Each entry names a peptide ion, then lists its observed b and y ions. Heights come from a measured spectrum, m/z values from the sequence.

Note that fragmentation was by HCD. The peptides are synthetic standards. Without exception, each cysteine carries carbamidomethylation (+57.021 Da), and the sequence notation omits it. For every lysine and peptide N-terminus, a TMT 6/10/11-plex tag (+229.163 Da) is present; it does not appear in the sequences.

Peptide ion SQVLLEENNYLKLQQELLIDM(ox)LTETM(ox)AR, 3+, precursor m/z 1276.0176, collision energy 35
m=175.12 h=240 "y1"
m=246.16 h=120 "y2"
m=317.20 h=320 "b1"
m=393.19 h=80 "y3"
m=445.26 h=680 "b2"
m=494.24 h=120 "y4"
m=544.33 h=840 "b3"
m=623.28 h=80 "y5"
m=657.41 h=960 "b4"
m=724.33 h=80 "y6"
m=770.50 h=640 "b5"
m=837.41 h=40 "y7"
m=899.54 h=520 "b6"
m=945.54 h=1000 "b12++"
m=984.45 h=120 "y8"
m=1002.08 h=520 "b13++"
m=1028.58 h=360 "b7"
m=1066.11 h=480 "b14++"
m=1099.48 h=80 "y9"
m=1130.14 h=240 "b15++"
m=1142.63 h=160 "b8"
m=1194.66 h=560 "b16++"
m=1212.56 h=80 "y10"
m=1251.20 h=440 "b17++"
m=1256.67 h=200 "b9"
m=1307.75 h=360 "b18++"
m=1364.29 h=200 "b19++"
m=1419.73 h=160 "b10"
m=1421.80 h=280 "b20++"
m=1532.82 h=120 "b11"
m=1551.86 h=40 "b22++"

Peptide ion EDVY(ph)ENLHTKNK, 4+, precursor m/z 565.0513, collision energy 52
m=359.21 h=140 "b1"
m=376.28 h=90 "y1"
m=424.29 h=50 "y3++"
m=474.24 h=1000 "b2"
m=474.82 h=140 "y4++"
m=490.32 h=120 "y2"
m=543.35 h=30 "y5++"
m=573.31 h=330 "b3"
m=816.34 h=90 "b4"
m=945.38 h=30 "b5"
m=1059.42 h=30 "b6"

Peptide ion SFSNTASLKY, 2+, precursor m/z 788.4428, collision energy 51
m=317.20 h=1000 "b1"
m=464.27 h=420 "b2"
m=539.34 h=210 "y2"
m=551.30 h=380 "b3"
m=652.42 h=40 "y3"
m=665.35 h=540 "b4"
m=766.39 h=300 "b5"
m=837.43 h=170 "b6"
m=924.46 h=60 "b7"

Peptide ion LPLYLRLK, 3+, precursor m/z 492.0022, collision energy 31
m=245.18 h=60 "y2++"
m=323.23 h=70 "y3++"
m=343.25 h=870 "b1"
m=376.28 h=650 "y1"
m=379.78 h=80 "y4++"
m=440.31 h=30 "b2"
m=461.31 h=30 "y5++"
m=489.36 h=390 "y2"
m=493.32 h=270 "b6++"
m=517.85 h=20 "y6++"
m=549.87 h=70 "b7++"
m=553.39 h=410 "b3"
m=566.38 h=1000 "y7++"
m=716.45 h=330 "b4"
m=829.54 h=60 "b5"
m=1131.75 h=30 "y7"

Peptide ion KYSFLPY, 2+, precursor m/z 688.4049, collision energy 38
m=182.08 h=20 "y1"
m=279.13 h=910 "y2"
m=392.22 h=30 "y3"
m=492.80 h=1000 "b4++"
m=549.34 h=480 "b5++"
m=587.43 h=70 "b1"
m=750.49 h=30 "b2"
m=837.52 h=80 "b3"
m=984.59 h=160 "b4"
m=1097.68 h=90 "b5"